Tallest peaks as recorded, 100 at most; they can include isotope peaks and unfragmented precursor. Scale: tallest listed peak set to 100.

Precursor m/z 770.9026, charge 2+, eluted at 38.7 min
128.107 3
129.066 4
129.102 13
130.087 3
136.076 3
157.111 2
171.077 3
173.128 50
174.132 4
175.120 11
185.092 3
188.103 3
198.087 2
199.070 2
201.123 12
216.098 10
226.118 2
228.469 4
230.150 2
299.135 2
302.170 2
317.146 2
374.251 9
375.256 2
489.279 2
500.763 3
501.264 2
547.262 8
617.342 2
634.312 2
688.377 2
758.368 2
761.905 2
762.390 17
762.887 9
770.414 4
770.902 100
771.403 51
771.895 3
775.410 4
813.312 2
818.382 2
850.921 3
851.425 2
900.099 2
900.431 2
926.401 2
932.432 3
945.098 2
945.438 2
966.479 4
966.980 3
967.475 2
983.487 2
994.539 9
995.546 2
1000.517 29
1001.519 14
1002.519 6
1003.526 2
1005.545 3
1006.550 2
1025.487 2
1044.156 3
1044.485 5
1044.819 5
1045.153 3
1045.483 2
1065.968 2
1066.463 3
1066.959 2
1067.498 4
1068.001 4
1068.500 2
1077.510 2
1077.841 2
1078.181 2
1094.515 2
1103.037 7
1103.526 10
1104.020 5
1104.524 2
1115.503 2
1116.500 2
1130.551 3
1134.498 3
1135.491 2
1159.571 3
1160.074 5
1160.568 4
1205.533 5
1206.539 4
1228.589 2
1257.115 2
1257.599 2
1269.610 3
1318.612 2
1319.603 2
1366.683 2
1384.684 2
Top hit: RFQDAAELAQHVR, probability 99%
Calculated mass: 1539.7906 Da | Bonds covered: 6 of 12 | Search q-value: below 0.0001 | Source protein: Zinc finger protein 580 (ZNF580, Q9UK33) | Residues: 158-170 | Taxon: Homo sapiens | Neutral mass: 1539.791 Da | Residues the ladder does not order: F2-D4, A5-E7, L8-Q10
Assignments: 175.120 -> y1; 547.262 -> b4; 634.312 -> b11^2; 761.905 -> p-H2O^2; 762.390 -> p-NH3^2; 762.887 -> p-NH3^2 13C; 770.902 -> p^2; 771.403 -> p^2 13C; 818.382 -> b7; 994.539 -> y9; 995.546 -> y9 13C; 1130.551 -> b10; 1366.683 -> b12; 1384.684 -> y12

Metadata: Source organism: Homo sapiens. The sample: strain: HEK-293T; material: nuclear extract; extract: mNeonGreen-Trap immunoprecipitation. Proteins were digested with trypsin. The mass spectrometer used was Orbitrap Exploris 480, with HCD as the fragmentation method.